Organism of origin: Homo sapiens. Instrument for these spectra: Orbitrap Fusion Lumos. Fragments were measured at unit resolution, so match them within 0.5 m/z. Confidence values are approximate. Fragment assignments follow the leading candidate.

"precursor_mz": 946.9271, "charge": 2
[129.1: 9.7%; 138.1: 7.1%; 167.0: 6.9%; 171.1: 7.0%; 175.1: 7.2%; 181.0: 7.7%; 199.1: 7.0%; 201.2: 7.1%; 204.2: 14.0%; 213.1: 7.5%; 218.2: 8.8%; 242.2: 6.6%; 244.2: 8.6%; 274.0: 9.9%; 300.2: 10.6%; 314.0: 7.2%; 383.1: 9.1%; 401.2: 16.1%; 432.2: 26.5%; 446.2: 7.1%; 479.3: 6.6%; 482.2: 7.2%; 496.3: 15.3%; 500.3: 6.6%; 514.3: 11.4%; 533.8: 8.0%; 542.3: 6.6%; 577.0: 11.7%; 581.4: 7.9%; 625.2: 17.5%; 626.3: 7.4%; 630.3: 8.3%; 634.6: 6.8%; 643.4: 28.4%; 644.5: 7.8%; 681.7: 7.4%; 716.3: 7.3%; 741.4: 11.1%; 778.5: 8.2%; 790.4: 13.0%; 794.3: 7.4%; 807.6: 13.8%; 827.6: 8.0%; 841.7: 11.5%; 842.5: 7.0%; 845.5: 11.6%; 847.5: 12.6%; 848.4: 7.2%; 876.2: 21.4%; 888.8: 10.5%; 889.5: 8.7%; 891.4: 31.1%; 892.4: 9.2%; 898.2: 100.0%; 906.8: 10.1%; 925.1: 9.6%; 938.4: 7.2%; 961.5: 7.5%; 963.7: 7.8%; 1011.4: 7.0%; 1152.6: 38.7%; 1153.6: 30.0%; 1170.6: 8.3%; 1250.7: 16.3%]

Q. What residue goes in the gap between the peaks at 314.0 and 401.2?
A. Here the gap is 87.2, a match for serine (S) with its residue mass of 87.0.

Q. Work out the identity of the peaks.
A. [(175.1, "y(1)"), (432.2, "y(3)"), (533.8, "y(8)²⁺"), (1153.6, "y(9)"), (1250.7, "y(10)"), (790.4, "y(13)²⁺"), (199.1, "b(2)"), (314.0, "b(3)"), (401.2, "b(4)"), (514.3, "b(5)"), (643.4, "b(6)"), (827.6, "b(8)"), (581.4, "y(4)-H2O"), (630.3, "y(5)-H3PO4"), (1152.6, "y(10)-H3PO4"), (577.0, "y(10)-H3PO4²⁺"), (847.5, "y(15)-H3PO4²⁺"), (181.0, "b(2)-H2O"), (383.1, "b(4)-H2O"), (496.3, "b(5)-H2O"), (625.2, "b(6)-H2O"), (171.1, "a(2)"), (898.2, "p-H3PO4²⁺"), (626.3, "b(6)-H2O iso1"), (644.5, "b(6) iso1")]

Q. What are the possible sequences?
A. TPDSLEPSPLKES[+79.9663]PC[+57.0215]R
Probability: 0.95

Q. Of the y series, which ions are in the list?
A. y1, y3, y8, y9, y10 and y13.

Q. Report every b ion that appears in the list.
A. b2, b3, b4, b5, b6 and b8.

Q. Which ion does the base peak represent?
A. Ion: p-H3PO4²⁺. m/z: 898.2. Corresponds to the whole peptide after loss of phosphoric acid.